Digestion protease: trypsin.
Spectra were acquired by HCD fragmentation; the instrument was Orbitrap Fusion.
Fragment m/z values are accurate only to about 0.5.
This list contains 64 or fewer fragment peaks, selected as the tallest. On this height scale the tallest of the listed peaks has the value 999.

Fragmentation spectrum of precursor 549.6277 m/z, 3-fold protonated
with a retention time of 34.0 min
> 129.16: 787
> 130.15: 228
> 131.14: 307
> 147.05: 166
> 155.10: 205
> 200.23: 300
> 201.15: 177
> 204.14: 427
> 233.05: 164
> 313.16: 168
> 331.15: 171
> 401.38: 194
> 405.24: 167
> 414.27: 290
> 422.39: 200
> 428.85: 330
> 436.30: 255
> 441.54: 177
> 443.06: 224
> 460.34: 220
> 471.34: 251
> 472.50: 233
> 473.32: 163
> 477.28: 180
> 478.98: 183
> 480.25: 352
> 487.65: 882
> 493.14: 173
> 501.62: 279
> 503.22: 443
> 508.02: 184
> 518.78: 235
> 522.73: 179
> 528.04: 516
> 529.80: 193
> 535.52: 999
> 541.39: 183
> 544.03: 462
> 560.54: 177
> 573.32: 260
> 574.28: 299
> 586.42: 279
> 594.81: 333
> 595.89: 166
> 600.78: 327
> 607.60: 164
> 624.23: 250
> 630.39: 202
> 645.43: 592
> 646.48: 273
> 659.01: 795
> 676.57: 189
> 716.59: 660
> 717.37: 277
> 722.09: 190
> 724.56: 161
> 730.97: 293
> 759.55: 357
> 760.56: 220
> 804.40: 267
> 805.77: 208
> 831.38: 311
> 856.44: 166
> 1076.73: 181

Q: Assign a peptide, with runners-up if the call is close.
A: (+43.01)-SSLKTGADKAAAEAVGK [high, 90%]

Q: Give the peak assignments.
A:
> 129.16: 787 y1-H2O
> 130.15: 228 ?
> 131.14: 307 b1
> 147.05: 166 y1
> 155.10: 205 ?
> 200.23: 300 ?
> 201.15: 177 ?
> 204.14: 427 y2
> 233.05: 164 ?
> 313.16: 168 b3-H2O
> 331.15: 171 b3
> 401.38: 194 ?
> 405.24: 167 ?
> 414.27: 290 ?
> 422.39: 200 ?
> 428.85: 330 ?
> 436.30: 255 ?
> 441.54: 177 ?
> 443.06: 224 ?
> 460.34: 220 ?
> 471.34: 251 ?
> 472.50: 233 ?
> 473.32: 163 ?
> 477.28: 180 ?
> 478.98: 183 ?
> 480.25: 352 y10++
> 487.65: 882 ?
> 493.14: 173 ?
> 501.62: 279 ?
> 503.22: 443 y5
> 508.02: 184 ?
> 518.78: 235 ?
> 522.73: 179 ?
> 528.04: 516 ?
> 529.80: 193 ?
> 535.52: 999 ?
> 541.39: 183 ?
> 544.03: 462 ?
> 560.54: 177 ?
> 573.32: 260 ?
> 574.28: 299 y6
> 586.42: 279 ?
> 594.81: 333 y13++
> 595.89: 166 ?
> 600.78: 327 ?
> 607.60: 164 ?
> 624.23: 250 ?
> 630.39: 202 ?
> 645.43: 592 y7
> 646.48: 273 y7 isotope
> 659.01: 795 y14++
> 676.57: 189 ?
> 716.59: 660 y8
> 717.37: 277 ?
> 722.09: 190 ?
> 724.56: 161 ?
> 730.97: 293 ?
> 759.55: 357 ?
> 760.56: 220 ?
> 804.40: 267 ?
> 805.77: 208 ?
> 831.38: 311 ?
> 856.44: 166 ?
> 1076.73: 181 ?

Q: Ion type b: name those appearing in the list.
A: b1 and b3.

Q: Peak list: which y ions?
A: y1, y2, y5, y6, y7, y8, y10, y13 and y14.